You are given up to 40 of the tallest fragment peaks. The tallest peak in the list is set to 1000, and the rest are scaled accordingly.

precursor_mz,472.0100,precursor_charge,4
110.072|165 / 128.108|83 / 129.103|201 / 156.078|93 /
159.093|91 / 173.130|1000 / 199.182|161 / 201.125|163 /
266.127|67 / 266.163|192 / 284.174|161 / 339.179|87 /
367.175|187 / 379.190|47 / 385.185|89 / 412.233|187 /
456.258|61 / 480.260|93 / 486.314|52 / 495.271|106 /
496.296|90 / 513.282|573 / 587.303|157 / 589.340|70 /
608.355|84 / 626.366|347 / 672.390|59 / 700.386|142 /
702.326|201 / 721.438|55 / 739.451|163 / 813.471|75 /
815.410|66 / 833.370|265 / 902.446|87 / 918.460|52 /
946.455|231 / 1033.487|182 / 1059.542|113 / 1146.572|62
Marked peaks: imm. H at 110.072, y1-H2O at 129.103, a2 at 173.130, b2 at 201.125, int GAH at 266.127, y2-H2O at 266.163, y2 at 284.174, int TGAH at 367.175, y4 at 412.233, int AREV at 456.258, y5-H2O at 495.271, y5 at 513.282, y6-H2O at 608.355, y6 at 626.366, y7-H2O at 721.438, y7 at 739.451, b8 at 902.446, b9 at 1033.487, b10 at 1146.572
Putative peptide: TVMDAREVMILITGAHK, 99%
Chemical formula: C81H141N23O24S2; Calculated monoisotopic mass: 1883.9961 Da; Intensity explained: 64%; Measured neutral mass: 1884.011 Da

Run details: The origin of the sample is Homo sapiens. Fragmentation was carried out by HCD.